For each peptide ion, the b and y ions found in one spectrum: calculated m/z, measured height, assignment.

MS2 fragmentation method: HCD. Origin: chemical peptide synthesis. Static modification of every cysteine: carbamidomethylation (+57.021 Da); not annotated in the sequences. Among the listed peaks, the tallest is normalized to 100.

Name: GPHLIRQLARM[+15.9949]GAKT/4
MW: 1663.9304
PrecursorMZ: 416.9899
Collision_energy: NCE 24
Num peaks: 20
120.066 32 y1
155.081 14 b2
248.160 2 y2
292.140 16 b3
337.708 7 b6^2+
376.219 2 y4
381.568 2 b10^3+
383.217 6 y10^3+
401.738 25 b7^2+
405.224 9 b4
420.912 19 y11^3+
432.242 2 y8^2+
458.280 4 b8^2+
458.606 41 y12^3+
473.266 15 b13^3+
493.798 2 b9^2+
504.293 100 y13^3+
515.965 48 b14^3+
687.406 2 y12^2+
709.396 5 b13^2+

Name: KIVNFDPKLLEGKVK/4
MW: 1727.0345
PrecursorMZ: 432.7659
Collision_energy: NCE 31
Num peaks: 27
147.113 13 y1
216.152 21 y4^2+
242.186 4 b2
246.181 11 y2
337.216 1 y6^2+
337.890 100 y9^3+
341.255 10 b3
374.276 2 y3
393.758 5 y7^2+
431.298 23 y4
433.255 7 b11^3+
455.298 10 b4
457.805 15 y8^2+
506.332 49 y9^2+
528.316 5 b9^2+
560.340 16 y5
563.845 3 y10^2+
602.366 5 b5
637.379 4 y11^2+
673.424 10 y6
694.401 8 y12^2+
717.393 21 b6
743.935 2 y13^2+
786.508 12 y7
814.446 1 b7
914.603 2 y8
1011.656 2 y9

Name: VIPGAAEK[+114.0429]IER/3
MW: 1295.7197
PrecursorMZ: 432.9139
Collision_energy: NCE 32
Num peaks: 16
175.119 23 y1
209.126 1 y3^2+
213.160 26 b2
304.162 28 y2
330.195 2 y4^2+
394.717 2 y5^2+
417.246 39 y3
430.235 6 y6^2+
465.754 7 y7^2+
494.265 6 y8^2+
542.791 100 y9^2+
659.383 26 y4
788.426 26 y5
859.463 35 y6
930.500 31 y7
987.522 77 y8

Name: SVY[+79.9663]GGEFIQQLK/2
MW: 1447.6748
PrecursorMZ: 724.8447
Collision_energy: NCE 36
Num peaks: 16
147.113 36 y1
187.108 100 b2
260.197 31 y2
388.255 35 y3
430.137 41 b3
516.314 64 y4
544.180 2 b5
629.398 45 y5
673.223 7 b6
681.329 2 y11^2+
776.466 49 y6
820.291 8 b7
905.509 11 y7
962.531 24 y8
1019.552 67 y9
1262.582 77 y10

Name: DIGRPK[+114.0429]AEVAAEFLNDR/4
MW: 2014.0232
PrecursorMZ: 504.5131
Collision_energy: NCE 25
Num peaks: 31
175.119 12 y1
229.118 15 b2
259.140 8 y4^2+
290.146 6 y2
332.674 16 y5^2+
397.196 3 y6^2+
404.189 100 y3
408.223 4 b11^3+
426.738 6 b7^2+
442.241 13 b4
451.237 3 b12^3+
491.259 9 b8^2+
517.273 74 y4
517.767 3 y9^2+
525.271 9 y13^3+
540.793 9 b9^2+
576.312 21 b10^2+
577.304 5 y14^3+
596.311 4 y15^3+
611.831 30 b11^2+
664.341 61 y5
676.352 56 b12^2+
749.886 18 b13^2+
787.402 4 y13^2+
793.384 21 y6
852.469 10 b7
864.421 11 y7
935.458 5 y8
981.511 4 b8
1080.580 5 b9
1151.617 3 b10

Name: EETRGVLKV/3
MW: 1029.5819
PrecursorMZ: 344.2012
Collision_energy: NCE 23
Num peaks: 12
118.086 21 y1
180.136 5 y3^2+
229.670 4 y4^2+
246.181 41 y2
259.092 4 b2
336.232 91 y6^2+
359.265 81 y3
386.756 100 y7^2+
451.277 14 y8^2+
457.259 9 b8^2+
458.334 8 y4
785.415 3 b7

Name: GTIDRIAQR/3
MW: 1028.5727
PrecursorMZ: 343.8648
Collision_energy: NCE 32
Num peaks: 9
159.076 9 b2
175.119 32 y1
303.178 8 y2
322.204 52 y5^2+
374.215 24 y3
379.717 73 y6^2+
436.259 100 y7^2+
486.783 3 y8^2+
487.299 25 y4

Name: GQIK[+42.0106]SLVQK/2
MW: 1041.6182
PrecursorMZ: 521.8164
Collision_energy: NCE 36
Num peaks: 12
147.113 18 y1
186.087 100 b2
275.171 26 y2
299.171 11 b3
372.734 4 y6^2+
374.240 25 y3
429.276 7 y7^2+
469.277 2 b4
487.324 14 y4
574.356 57 y5
744.461 54 y6
857.545 34 y7

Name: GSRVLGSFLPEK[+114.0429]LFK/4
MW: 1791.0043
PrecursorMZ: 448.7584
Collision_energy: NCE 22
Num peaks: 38
145.061 2 b2
147.113 6 y1
257.161 14 b5^2+
285.672 2 b6^2+
292.504 4 y6^3+
294.181 11 y2
301.162 3 b3
325.205 2 y4^2+
329.188 3 b7^2+
330.199 1 y7^3+
379.222 3 y8^3+
400.230 13 b4
402.722 7 b8^2+
407.265 7 y3
408.233 3 y9^3+
427.240 2 y10^3+
438.253 100 y6^2+
459.264 7 b9^2+
464.934 2 y11^3+
494.795 20 y7^2+
507.790 1 b10^2+
513.314 9 b5
549.991 1 y13^3+
568.329 8 y8^2+
570.336 7 b6
579.002 2 y14^3+
611.845 7 y9^2+
640.356 25 y10^2+
649.403 7 y4
657.368 8 b7
693.380 1 b12^2+
696.898 2 y11^2+
749.922 1 b13^2+
778.446 4 y5
804.436 22 b8
875.499 40 y6
917.520 6 b9
988.583 3 y7

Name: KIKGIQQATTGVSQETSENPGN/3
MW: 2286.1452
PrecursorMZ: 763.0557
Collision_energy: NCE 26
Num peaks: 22
133.061 22 y1
190.082 5 y2
242.186 3 b2
287.135 100 y3
401.178 7 y4
484.798 2 b9^2+
535.322 3 b10^2+
540.387 2 b5
563.833 3 b11^2+
613.367 7 b12^2+
656.883 3 b13^2+
668.445 3 b6
720.912 5 b14^2+
785.433 14 b15^2+
796.504 3 b7
835.957 11 b16^2+
867.541 4 b8
879.473 7 b17^2+
943.995 19 b18^2+
1001.016 95 b19^2+
1078.053 12 b21^2+
1225.726 7 b12

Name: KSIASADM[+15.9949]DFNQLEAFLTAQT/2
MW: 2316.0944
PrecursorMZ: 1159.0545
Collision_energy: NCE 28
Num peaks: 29
120.066 3 y1
216.134 4 b2
248.124 100 y2
319.161 29 y3
329.218 15 b3
400.255 41 b4
420.209 44 y4
487.287 20 b5
533.293 36 y5
558.325 20 b6
598.766 6 b11^2+
662.796 39 b12^2+
673.352 18 b7
680.361 16 y6
719.338 29 b13^2+
751.398 7 y7
783.859 56 b14^2+
819.377 87 b15^2+
820.387 23 b8
880.441 3 y8
892.912 34 b16^2+
935.414 13 b9
949.454 10 b17^2+
999.977 15 b18^2+
1035.496 6 b19^2+
1082.482 14 b10
1099.525 3 b20^2+
1196.525 9 b11
1324.584 3 b12

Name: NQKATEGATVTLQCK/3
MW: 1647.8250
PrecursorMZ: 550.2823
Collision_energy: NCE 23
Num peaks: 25
147.113 2 y1
243.109 7 b2
307.143 9 y2
325.171 9 y5^2+
365.180 4 b7^2+
374.705 9 y6^2+
400.698 10 b8^2+
425.229 9 y7^2+
435.202 16 y3
451.222 24 b9^2+
500.757 6 b10^2+
543.289 5 b5
548.286 26 y4
551.280 10 b11^2+
649.334 100 y5
672.331 6 b6
703.869 4 y13^2+
729.353 6 b7
748.402 31 y6
800.390 16 b8
849.450 17 y7
901.437 16 b9
920.487 1 y8
977.508 1 y9
1000.506 4 b10

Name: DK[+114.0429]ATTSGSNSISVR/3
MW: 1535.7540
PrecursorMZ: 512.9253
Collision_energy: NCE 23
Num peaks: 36
175.119 7 y1
237.655 4 y4^2+
274.187 8 y2
281.171 5 y5^2+
316.156 1 b5^2+
338.193 10 y6^2+
358.172 20 b2
359.672 4 b6^2+
361.219 100 y3
381.709 6 y7^2+
388.183 3 b7^2+
410.220 5 y8^2+
429.209 14 b3
431.699 11 b8^2+
453.736 9 y9^2+
474.303 71 y4
488.720 7 b9^2+
504.259 10 y10^2+
530.257 14 b4
532.236 37 b10^2+
554.783 5 y11^2+
561.336 78 y5
588.778 1 b11^2+
590.302 6 y12^2+
631.305 19 b5
632.294 6 b12^2+
675.378 41 y6
711.371 2 y13^2+
718.337 17 b6
762.410 10 y7
775.358 22 b7
819.432 15 y8
862.390 18 b8
906.464 6 y9
976.433 7 b9
1063.465 10 b10